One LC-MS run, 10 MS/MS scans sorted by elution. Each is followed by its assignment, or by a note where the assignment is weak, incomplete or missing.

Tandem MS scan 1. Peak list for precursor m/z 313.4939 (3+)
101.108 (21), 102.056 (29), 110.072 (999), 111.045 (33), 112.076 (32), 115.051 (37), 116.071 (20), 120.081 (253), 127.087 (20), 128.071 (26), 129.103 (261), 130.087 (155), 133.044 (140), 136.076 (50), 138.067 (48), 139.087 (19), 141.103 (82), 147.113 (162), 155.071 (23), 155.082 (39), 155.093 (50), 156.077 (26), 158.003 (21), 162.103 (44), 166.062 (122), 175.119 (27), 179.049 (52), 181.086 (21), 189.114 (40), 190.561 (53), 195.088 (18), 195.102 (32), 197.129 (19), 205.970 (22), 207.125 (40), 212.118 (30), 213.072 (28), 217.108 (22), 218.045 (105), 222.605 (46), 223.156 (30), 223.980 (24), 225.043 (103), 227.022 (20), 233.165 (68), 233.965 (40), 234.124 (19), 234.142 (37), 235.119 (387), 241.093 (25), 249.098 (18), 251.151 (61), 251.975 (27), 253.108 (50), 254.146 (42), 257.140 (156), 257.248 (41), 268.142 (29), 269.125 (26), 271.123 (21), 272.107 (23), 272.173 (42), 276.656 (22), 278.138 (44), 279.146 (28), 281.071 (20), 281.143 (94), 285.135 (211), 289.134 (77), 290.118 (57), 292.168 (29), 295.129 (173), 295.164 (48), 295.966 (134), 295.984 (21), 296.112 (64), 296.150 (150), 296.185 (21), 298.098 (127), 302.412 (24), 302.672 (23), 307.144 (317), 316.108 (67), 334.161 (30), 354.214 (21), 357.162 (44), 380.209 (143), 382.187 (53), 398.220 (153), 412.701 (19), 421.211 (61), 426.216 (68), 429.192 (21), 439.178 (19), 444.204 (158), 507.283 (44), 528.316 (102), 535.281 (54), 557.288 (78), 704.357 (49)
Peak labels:
- y1+, 147.113
- y2+, 307.144
- y3+, 444.204
- y3++, 222.605
- y4+, 557.288
- y4++, 279.146
- y5+, 704.357
- y6++, 421.211
- y6+++, 281.143
- b2+, 235.119
- b3+, 382.187
- y1-H2O+, 129.103
- y1-NH3+, 130.087
- y2-H2O+, 289.134
- y2-NH3+, 290.118
- y6-NH3++, 412.701
- b2-H2O+, 217.108
- a2+, 207.125
- HFI internal, 398.220
- HFIH internal, 535.281
- imm(K), 101.108
- imm(H), 110.072
- imm(F), 120.081
- imm(C(cam)), 133.044
Peptide: PHFIHC[+57.0215]K, very strong
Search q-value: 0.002
Taxon: Homo sapiens
Order not fixed by the main ion series: none

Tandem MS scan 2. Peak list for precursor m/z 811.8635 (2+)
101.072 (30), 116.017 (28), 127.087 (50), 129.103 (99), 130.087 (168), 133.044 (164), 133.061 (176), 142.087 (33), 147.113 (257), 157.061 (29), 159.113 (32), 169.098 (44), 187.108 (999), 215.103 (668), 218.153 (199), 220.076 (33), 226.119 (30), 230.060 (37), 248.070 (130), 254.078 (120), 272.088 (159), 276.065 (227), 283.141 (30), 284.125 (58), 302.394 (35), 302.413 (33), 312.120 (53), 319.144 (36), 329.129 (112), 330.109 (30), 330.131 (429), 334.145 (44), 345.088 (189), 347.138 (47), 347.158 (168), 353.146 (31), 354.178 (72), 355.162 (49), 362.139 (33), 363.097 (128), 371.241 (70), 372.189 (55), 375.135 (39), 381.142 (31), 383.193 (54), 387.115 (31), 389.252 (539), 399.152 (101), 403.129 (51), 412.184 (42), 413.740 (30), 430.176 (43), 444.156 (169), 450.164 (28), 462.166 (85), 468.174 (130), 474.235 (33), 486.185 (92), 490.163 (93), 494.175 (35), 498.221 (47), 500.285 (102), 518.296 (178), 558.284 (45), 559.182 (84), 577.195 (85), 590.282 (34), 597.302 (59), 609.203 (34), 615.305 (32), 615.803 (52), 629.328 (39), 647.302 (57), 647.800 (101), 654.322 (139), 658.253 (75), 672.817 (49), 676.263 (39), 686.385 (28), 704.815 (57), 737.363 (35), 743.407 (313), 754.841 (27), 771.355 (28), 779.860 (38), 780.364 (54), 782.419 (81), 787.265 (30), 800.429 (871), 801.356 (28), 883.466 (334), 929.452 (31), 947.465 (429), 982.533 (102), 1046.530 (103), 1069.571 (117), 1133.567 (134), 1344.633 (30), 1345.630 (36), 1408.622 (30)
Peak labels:
- y1+, 147.113
- y2+, 389.252
- y3+, 518.296
- y5+, 743.407
- y6+, 800.429
- y7+, 947.465
- y7++, 474.235
- y8+, 1046.530
- y9+, 1133.567
- y10++, 647.302
- y11+, 1408.622
- y11++, 704.815
- b2+, 215.103
- b3+, 330.131
- b4+, 490.163
- b5+, 577.195
- b6+, 676.263
- y1-H2O+, 129.103
- y1-NH3+, 130.087
- y2-H2O+, 371.241
- y3-H2O+, 500.285
- y4-NH3+, 629.328
- y6-H2O+, 782.419
- y7-CH4SO+, 883.466
- y7-H2O+, 929.452
- y8-CH4SO+, 982.533
- y9-CH4SO+, 1069.571
- y9-H2O++, 558.284
- y10-CH4SO++, 615.305
- y11-CH4SO+, 1344.633
- y11-CH4SO++, 672.817
- b3-H2O+, 312.120
- b5-H2O+, 559.182
- b6-H2O+, 658.253
- a2+, 187.108
- a4+, 462.166
- prec-CH4SO++, 779.860
- C[+57.0215]S-CO internal, 220.076
- PQ internal, 226.119
- C[+57.0215]S-H2O internal, 230.060
- C[+57.0215]S internal, 248.070
- N[+0.9840]C[+57.0215] internal, 276.065
- GPQ internal, 283.141
- C[+57.0215]SV-H2O internal, 329.129
- SVM[+15.9949] internal, 334.145
- N[+0.9840]C[+57.0215]S-H2O internal, 345.088
- C[+57.0215]SV internal, 347.138
- EK[+114.0429]-H2O internal, 354.178
- PQE internal, 355.162
- N[+0.9840]C[+57.0215]S internal, 363.097
- EK[+114.0429] internal, 372.189
- VN[+0.9840]C[+57.0215] internal, 375.135
- GPQE internal, 412.184
- M[+15.9949]GPQ internal, 430.176
- C[+57.0215]SVM[+15.9949] internal, 494.175
- PQEK[+114.0429] internal, 597.302
- imm(Q), 101.072
- imm(C(cam)), 133.044
- prec-CH4SO++ isotope, 780.364
- y11-CH4SO+ isotope, 1345.630
Peptide: DVN[+0.9840]C[+57.0215]SVM[+15.9949]GPQEK[+114.0429]K, strong
Taxon: Homo sapiens
Order not fixed by the main ion series: D1-V2, P9-Q10

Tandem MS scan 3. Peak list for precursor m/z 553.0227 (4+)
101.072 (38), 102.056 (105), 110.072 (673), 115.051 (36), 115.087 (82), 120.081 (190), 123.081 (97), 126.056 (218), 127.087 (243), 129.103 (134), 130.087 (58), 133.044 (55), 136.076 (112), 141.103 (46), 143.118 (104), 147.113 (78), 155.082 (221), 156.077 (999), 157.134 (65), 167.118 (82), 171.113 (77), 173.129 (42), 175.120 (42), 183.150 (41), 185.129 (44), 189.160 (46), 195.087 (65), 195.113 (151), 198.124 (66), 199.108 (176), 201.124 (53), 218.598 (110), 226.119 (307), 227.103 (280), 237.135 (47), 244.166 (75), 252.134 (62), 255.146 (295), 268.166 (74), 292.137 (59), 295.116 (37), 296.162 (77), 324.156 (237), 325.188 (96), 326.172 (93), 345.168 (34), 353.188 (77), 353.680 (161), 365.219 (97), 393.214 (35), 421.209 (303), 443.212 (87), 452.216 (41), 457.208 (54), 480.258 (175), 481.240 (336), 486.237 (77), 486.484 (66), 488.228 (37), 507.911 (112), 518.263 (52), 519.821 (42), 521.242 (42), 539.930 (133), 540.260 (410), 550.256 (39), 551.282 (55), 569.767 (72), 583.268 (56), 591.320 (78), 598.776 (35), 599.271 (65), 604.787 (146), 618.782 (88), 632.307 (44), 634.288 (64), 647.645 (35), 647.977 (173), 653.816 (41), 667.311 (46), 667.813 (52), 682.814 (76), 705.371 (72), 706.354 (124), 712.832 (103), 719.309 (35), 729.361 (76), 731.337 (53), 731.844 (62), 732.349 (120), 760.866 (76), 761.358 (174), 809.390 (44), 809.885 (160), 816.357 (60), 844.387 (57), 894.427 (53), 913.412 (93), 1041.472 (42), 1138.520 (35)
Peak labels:
- y1+, 156.077
- y2+, 255.146
- y4+, 480.258
- y6+, 706.354
- y6++, 353.680
- y10++, 599.271
- y13++, 712.832
- y14++, 761.358
- y14+++, 507.911
- y15++, 809.885
- y15+++, 540.260
- y16+++, 583.268
- y18+++, 647.977
- b2+, 171.113
- b3+, 268.166
- b4+, 365.219
- b6+, 591.320
- y2-H2O+, 237.135
- y6-NH3++, 345.168
- a2+, 143.118
- GPP internal, 252.134
- PPE internal, 324.156
- PQV internal, 325.188
- PPPE internal, 421.209
- PQ[+0.9840]PQ internal, 452.216
- PPPEP internal, 518.263
- PQ[+0.9840]PQV internal, 551.282
- imm(Q), 101.072
- imm(E), 102.056
- imm(H), 110.072
- imm(C(cam)), 133.044
Peptide: LGPPPEPPGGLC[+57.0215]HGHPQ[+0.9840]PQVH, weak; LGPPPEPPGGLC[+57.0215]HGHPQPQ[+0.9840]VH, weak
Taxon: Homo sapiens

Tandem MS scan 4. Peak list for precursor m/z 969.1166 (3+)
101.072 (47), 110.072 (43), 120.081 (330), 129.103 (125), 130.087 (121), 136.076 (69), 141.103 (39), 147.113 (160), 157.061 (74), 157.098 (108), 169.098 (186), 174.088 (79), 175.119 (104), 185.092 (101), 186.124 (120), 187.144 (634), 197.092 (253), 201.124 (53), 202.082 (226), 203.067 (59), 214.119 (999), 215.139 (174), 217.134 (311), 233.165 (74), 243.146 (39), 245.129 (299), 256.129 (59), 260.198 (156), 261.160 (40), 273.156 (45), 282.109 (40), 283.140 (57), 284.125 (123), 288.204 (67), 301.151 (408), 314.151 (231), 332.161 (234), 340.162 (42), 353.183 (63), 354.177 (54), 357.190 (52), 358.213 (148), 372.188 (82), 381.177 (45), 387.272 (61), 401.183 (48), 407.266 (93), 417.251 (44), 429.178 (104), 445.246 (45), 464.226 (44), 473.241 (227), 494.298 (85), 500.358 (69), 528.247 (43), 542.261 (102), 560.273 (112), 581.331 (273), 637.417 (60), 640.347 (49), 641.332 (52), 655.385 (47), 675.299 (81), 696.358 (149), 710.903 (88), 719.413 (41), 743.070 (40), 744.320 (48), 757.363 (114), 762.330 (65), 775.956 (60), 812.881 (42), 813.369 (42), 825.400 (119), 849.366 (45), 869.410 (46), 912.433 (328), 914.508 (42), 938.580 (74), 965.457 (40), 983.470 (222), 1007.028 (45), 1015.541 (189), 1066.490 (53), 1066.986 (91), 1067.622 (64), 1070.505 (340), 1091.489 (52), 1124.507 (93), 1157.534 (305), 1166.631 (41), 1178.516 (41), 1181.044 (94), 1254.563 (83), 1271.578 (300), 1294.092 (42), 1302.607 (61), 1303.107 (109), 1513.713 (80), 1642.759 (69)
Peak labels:
- y1+, 147.113
- y2+, 260.198
- y3+, 407.266
- y4+, 494.298
- y5+, 581.331
- y6+, 696.358
- y7+, 825.400
- y8+, 912.433
- y9+, 983.470
- y10+, 1070.505
- y11+, 1157.534
- y12+, 1271.578
- y13+, 1513.713
- y13++, 757.363
- y14+, 1642.759
- y17++, 965.457
- y19++, 1066.490
- y23++, 1302.607
- b2+, 214.119
- b3+, 301.151
- y1-H2O+, 129.103
- y1-NH3+, 130.087
- y14-H2O++, 812.881
- y14-NH3++, 813.369
- y23-NH3++, 1294.092
- b2-NH3+, 197.092
- b3-H2O+, 283.140
- b3-NH3+, 284.125
- b4-NH3+, 381.177
- b5-NH3+, 528.247
- b6-H2O+, 640.347
- b6-NH3+, 641.332
- a2+, 186.124
- a3+, 273.156
- SP-CO internal, 157.098
- NS-CO internal, 174.088
- SP internal, 185.092
- SL internal, 201.124
- NS internal, 202.082
- DS internal, 203.067
- PF-CO internal, 217.134
- FL-CO internal, 233.165
- PF internal, 245.129
- FL internal, 261.160
- SPF-H2O internal, 314.151
- SPF internal, 332.161
- EK[+114.0429]-H2O internal, 354.177
- K[+114.0429]N internal, 357.190
- PFL internal, 358.213
- EK[+114.0429] internal, 372.188
- SPFL internal, 445.246
- PFLD internal, 473.241
- PFLDS internal, 560.273
- PFLDSD internal, 675.299
- imm(F), 120.081
- y19++ isotope, 1066.986
- y23++ isotope, 1303.107
Peptide: VNSPFLDSDSSLEK[+114.0429]NSSASEDSSFLK selected as M+1, very strong
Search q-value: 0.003
Taxon: Homo sapiens
Order not fixed by the main ion series: V1-N2, P4-D7, S8-D9, S10-L12

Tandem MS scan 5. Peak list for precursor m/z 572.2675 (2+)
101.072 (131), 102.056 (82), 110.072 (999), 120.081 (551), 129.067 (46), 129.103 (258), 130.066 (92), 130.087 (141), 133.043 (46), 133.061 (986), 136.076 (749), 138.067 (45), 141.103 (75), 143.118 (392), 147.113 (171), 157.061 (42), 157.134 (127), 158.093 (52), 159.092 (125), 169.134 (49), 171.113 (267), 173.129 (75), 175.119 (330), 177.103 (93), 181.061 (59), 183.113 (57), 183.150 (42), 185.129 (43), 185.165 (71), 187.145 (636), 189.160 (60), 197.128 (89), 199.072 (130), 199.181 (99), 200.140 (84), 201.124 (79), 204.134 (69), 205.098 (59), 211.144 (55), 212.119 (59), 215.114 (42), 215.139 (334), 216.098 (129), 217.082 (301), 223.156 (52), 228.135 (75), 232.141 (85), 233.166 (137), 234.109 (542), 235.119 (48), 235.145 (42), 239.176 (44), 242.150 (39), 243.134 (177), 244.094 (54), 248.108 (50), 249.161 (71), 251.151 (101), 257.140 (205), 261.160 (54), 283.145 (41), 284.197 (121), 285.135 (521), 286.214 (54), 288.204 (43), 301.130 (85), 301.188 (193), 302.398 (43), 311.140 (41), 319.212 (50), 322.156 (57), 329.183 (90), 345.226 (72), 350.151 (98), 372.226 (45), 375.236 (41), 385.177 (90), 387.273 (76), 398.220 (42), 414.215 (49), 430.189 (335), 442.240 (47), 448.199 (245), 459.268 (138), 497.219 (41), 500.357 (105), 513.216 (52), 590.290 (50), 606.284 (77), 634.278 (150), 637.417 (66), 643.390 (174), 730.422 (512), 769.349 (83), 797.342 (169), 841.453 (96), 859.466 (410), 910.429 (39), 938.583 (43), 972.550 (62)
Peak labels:
- y1+, 133.061
- y2+, 234.109
- b2+, 285.135
- b3+, 448.199
- b4+, 634.278
- b5+, 797.342
- b6+, 910.429
- y2-H2O+, 216.098
- y2-NH3+, 217.082
- y3-H2O+, 329.183
- b3-H2O+, 430.189
- a2+, 257.140
- a4+, 606.284
- a5+, 769.349
- LT-CO internal, 187.145
- LT-H2O internal, 197.128
- LT internal, 215.139
- FY-CO internal, 283.145
- FY internal, 311.140
- YW-CO internal, 322.156
- YW internal, 350.151
- FYW internal, 497.219
- YWY internal, 513.216
- imm(H), 110.072
- imm(F), 120.081
- imm(Y), 136.076
- imm(W), 159.092
Peptide: HFYWYLTN, very strong
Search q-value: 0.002
Order not fixed by the main ion series: H1-F2

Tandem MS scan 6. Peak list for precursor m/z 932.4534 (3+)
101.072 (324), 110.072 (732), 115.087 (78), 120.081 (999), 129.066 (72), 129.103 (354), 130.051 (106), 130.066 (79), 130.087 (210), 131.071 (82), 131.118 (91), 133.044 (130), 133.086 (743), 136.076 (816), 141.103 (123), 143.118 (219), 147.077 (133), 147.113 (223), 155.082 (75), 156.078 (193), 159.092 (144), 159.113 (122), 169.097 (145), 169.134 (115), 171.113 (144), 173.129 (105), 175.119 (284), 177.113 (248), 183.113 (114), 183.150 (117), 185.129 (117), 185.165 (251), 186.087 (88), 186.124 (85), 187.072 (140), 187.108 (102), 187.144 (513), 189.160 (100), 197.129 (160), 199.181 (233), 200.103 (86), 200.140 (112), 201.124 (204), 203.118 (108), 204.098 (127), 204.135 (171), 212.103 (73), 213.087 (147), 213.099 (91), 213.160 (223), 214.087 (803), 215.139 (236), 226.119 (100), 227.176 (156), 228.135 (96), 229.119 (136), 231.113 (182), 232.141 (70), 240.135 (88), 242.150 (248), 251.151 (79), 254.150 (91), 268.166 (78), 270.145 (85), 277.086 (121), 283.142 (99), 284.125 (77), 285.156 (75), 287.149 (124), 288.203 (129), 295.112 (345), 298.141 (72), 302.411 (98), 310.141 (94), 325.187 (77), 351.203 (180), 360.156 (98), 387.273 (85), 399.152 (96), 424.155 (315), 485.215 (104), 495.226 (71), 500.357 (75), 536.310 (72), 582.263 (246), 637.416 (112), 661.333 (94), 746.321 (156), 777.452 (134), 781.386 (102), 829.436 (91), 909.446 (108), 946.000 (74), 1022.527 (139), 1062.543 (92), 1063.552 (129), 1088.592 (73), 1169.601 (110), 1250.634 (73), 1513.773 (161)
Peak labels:
- y1+, 147.113
- y2+, 204.135
- y3+, 351.203
- y5+, 661.333
- y12+, 1513.773
- y18++, 1062.543
- b2+, 295.112
- b3+, 424.155
- y1-H2O+, 129.103
- y1-NH3+, 130.087
- y2-H2O+, 186.124
- y2-NH3+, 187.108
- b2-CH4SO+, 231.113
- b3-CH4SO+, 360.156
- imm(H), 110.072
- imm(F), 120.081
- imm(Y), 136.076
Peptide: FM[+15.9949]EFVSVSVTHPELK[+114.0429]VGDYFFGK selected as M+2, moderate

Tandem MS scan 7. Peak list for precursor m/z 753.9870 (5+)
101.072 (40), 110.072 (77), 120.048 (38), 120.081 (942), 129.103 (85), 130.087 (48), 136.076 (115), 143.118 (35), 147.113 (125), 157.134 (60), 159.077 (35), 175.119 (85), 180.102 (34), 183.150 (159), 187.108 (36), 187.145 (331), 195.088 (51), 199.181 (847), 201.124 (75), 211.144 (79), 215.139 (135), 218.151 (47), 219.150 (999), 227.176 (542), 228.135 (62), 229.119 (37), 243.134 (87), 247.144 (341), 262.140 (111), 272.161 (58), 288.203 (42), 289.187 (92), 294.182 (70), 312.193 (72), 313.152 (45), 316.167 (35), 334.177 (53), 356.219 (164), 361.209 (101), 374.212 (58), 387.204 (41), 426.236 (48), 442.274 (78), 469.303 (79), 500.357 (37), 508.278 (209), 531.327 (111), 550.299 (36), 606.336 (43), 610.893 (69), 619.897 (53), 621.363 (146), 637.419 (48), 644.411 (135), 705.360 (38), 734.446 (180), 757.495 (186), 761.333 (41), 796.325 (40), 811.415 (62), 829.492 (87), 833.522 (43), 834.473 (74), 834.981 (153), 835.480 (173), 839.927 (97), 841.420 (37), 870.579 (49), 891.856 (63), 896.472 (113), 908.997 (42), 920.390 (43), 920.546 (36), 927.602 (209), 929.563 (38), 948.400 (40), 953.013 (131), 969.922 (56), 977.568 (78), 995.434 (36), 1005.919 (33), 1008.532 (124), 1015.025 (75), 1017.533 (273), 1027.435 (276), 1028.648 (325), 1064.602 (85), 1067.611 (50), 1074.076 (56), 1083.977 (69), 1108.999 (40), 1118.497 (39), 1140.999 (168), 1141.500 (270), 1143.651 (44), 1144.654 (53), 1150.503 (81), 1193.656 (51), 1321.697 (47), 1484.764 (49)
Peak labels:
- y1+, 147.113
- y2+, 218.151
- y3+, 289.187
- y4+, 531.327
- y5+, 644.411
- y6+, 757.495
- y7+, 870.579
- y8+, 927.602
- y9+, 1028.648
- y11++, 619.897
- b2+, 247.144
- b3+, 334.177
- b17++, 969.922
- b20++, 1150.503
- y1-H2O+, 129.103
- y1-NH3+, 130.087
- y2-NH3+, 201.124
- y3-NH3+, 272.161
- y11-H2O++, 610.893
- b3-H2O+, 316.167
- b4-H2O+, 387.204
- b19-H2O++, 1083.977
- b20-H2O++, 1141.500
- a2+, 219.150
- PLT-H2O internal, 294.182
- PLT internal, 312.193
- NPLT internal, 426.236
- imm(Q), 101.072
- imm(H), 110.072
- imm(F), 120.081
Peptide: FVSAIEGM[+15.9949]HPNQEDHETFVDINPLTGIILK[+114.0429]AAK selected as M+1, moderate

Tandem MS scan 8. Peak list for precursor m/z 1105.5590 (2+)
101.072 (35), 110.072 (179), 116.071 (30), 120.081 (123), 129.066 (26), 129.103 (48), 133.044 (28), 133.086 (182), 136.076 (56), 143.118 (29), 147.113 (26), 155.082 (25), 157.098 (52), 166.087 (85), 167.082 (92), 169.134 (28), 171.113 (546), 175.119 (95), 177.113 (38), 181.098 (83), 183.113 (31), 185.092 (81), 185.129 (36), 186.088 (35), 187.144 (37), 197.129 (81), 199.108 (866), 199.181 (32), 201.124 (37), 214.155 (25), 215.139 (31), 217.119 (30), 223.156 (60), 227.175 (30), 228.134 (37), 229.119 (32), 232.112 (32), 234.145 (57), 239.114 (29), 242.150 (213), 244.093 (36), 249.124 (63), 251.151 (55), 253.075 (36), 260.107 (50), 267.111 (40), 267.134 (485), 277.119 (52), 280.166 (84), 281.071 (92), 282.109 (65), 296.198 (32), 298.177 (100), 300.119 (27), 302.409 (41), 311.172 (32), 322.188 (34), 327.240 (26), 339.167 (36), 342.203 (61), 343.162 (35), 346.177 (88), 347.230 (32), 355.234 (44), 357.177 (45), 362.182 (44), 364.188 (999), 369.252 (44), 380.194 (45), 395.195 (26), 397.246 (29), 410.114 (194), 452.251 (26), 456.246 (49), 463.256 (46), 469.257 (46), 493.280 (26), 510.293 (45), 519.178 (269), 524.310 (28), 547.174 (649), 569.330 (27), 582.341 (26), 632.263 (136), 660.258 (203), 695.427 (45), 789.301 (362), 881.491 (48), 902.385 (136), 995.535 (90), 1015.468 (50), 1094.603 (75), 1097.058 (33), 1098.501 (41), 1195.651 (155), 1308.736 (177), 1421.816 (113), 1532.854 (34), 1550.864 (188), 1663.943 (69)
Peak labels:
- y1+, 175.119
- y2+, 322.188
- y3+, 469.257
- y4+, 582.341
- y5+, 695.427
- y7+, 881.491
- y8+, 995.535
- y9+, 1094.603
- y10+, 1195.651
- y11+, 1308.736
- y12+, 1421.816
- y13+, 1550.864
- y14+, 1663.943
- b2+, 281.071
- b3+, 410.114
- b4+, 547.174
- b5+, 660.258
- b6+, 789.301
- b7+, 902.385
- b8+, 1015.468
- y13-H2O+, 1532.854
- b9-H2O+, 1098.501
- a2+, 253.075
- a4+, 519.178
- a5+, 632.263
- EHI-H2O internal, 362.182
- EHI internal, 380.194
- HIEI internal, 493.280
- imm(H), 110.072
- imm(F), 120.081
Peptide: C[+39.9949]HEHIEILTVNGELLFFR, moderate

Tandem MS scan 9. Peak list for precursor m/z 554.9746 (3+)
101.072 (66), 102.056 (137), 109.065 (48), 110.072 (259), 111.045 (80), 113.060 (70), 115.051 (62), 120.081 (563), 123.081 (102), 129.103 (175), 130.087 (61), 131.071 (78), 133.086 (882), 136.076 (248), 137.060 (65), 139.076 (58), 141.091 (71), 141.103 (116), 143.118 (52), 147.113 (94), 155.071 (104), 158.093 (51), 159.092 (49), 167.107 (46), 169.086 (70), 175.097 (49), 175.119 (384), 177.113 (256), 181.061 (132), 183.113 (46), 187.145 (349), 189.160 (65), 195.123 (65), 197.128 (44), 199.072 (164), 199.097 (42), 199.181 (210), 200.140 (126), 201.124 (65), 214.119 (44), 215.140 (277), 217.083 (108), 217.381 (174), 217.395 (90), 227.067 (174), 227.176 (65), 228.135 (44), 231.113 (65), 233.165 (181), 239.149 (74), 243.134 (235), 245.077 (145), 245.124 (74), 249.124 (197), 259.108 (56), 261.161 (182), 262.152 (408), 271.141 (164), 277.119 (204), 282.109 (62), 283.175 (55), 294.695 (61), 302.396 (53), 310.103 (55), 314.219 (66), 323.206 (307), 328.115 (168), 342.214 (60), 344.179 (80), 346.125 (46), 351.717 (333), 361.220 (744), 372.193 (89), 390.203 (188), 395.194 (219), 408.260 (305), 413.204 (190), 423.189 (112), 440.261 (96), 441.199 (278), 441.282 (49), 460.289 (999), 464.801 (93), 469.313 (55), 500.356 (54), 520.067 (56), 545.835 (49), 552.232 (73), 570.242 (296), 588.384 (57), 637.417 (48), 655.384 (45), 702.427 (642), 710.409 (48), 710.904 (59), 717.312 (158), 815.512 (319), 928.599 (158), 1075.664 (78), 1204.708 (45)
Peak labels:
- y1+, 175.119
- y2+, 262.152
- y3+, 361.220
- y4+, 460.289
- y5+, 702.427
- y5++, 351.717
- y6+, 815.512
- y6++, 408.260
- y7+, 928.599
- y7++, 464.801
- y8+, 1075.664
- y9+, 1204.708
- b2+, 245.077
- b3+, 346.125
- y1-NH3+, 158.093
- y2-NH3+, 245.124
- b2-H2O+, 227.067
- b3-H2O+, 328.115
- b4-H2O+, 441.199
- b5-H2O+, 570.242
- b6-H2O+, 717.312
- a1+, 102.056
- a2+, 217.083
- TL-CO internal, 187.145
- TL-H2O internal, 197.128
- LI-CO internal, 199.181
- TL internal, 215.140
- LI internal, 227.176
- FL-CO internal, 233.165
- LQ[+0.9840] internal, 243.134
- Q[+0.9840]F-CO internal, 249.124
- FL internal, 261.161
- Q[+0.9840]F internal, 277.119
- K[+114.0429]V-CO internal, 314.219
- K[+114.0429]V internal, 342.214
- LQ[+0.9840]F internal, 390.203
- K[+114.0429]VV internal, 441.282
- LIK[+114.0429] internal, 469.313
- imm(F), 120.081
Peptide: EDTLQ[+0.9840]FLIK[+114.0429]VVSR, strong
Taxon: Homo sapiens
Order not fixed by the main ion series: E1-D2

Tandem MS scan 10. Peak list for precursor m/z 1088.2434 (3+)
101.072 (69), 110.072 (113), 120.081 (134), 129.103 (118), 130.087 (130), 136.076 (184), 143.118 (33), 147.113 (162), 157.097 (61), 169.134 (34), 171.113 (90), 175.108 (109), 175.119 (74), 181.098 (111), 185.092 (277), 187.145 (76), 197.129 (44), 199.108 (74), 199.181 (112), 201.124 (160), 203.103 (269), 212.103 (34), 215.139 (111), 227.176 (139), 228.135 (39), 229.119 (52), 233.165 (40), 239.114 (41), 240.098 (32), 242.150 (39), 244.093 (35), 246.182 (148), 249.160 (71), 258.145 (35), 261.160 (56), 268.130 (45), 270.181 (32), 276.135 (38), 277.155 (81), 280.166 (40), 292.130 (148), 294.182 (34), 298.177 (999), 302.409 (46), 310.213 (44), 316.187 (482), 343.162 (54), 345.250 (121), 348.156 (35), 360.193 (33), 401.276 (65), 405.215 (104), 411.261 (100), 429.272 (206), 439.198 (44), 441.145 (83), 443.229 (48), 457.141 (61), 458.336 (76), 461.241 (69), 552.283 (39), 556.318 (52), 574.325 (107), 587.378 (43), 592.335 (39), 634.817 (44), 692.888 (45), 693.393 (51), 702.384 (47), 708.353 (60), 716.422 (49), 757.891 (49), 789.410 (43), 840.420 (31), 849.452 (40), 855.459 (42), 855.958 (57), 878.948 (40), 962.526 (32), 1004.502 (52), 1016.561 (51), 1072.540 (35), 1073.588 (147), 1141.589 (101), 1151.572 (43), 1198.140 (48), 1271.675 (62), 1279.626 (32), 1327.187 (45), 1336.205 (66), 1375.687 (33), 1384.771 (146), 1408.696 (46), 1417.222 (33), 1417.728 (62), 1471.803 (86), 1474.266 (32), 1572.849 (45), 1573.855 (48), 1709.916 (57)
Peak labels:
- y1+, 147.113
- y2+, 246.182
- y3+, 345.250
- y4+, 458.336
- y5+, 587.378
- y6+, 716.422
- y9+, 1016.561
- y10+, 1073.588
- y13+, 1384.771
- y13++, 692.888
- y14+, 1471.803
- y15+, 1572.849
- y16+, 1709.916
- y16++, 855.459
- y21++, 1141.589
- y22++, 1198.140
- y23++, 1271.675
- y25++, 1417.222
- b2+, 203.103
- b3+, 316.187
- b4+, 429.272
- b5+, 592.335
- y1-H2O+, 129.103
- y1-NH3+, 130.087
- y24-NH3++, 1327.187
- b2-H2O+, 185.092
- b3-H2O+, 298.177
- b4-H2O+, 411.261
- b5-H2O+, 574.325
- b6-H2O+, 702.384
- b7-H2O+, 849.452
- a2+, 175.108
- a4+, 401.276
- IG-CO internal, 143.118
- IG internal, 171.113
- PT-H2O internal, 181.098
- TI-CO internal, 187.145
- TI-H2O internal, 197.129
- PT internal, 199.108
- IL-CO internal, 199.181
- EV-CO internal, 201.124
- TI internal, 215.139
- IL internal, 227.176
- EV internal, 229.119
- FL-CO internal, 233.165
- HT internal, 239.114
- NE internal, 244.093
- LY-CO internal, 249.160
- IGS internal, 258.145
- FL internal, 261.160
- QF internal, 276.135
- LY internal, 277.155
- YQ internal, 292.130
- NEV internal, 343.162
- LYQ internal, 405.215
- YQF internal, 439.198
- LYQF internal, 552.283
- imm(Q), 101.072
- imm(H), 110.072
- imm(F), 120.081
- imm(Y), 136.076
- y13++ isotope, 693.393
- y16++ isotope, 855.958
- y25++ isotope, 1417.728
- y15+ isotope, 1573.855
Peptide: TTILYQFLMNEVVHTSPTIGSNVEEIVVK selected as M+1, very strong
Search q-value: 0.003
Taxon: Homo sapiens
Order not fixed by the main ion series: M9-V13, P17-I19, S21-V23

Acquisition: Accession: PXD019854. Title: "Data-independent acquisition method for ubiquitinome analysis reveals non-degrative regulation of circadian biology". The biological material was derived from Homo sapiens. The sample: strain: U2OS; material: cells; treatment: MG132 (proteasome inhibitor); dose: 10 µM; time: 4 h; medium: DMEM with 10% fetal bovine serum; extract: diGly (K-ε-GG) antibody enrichment; fraction: pool P2. enzyme=trypsin. Fragmentation was carried out by HCD, with Q Exactive as the instrument.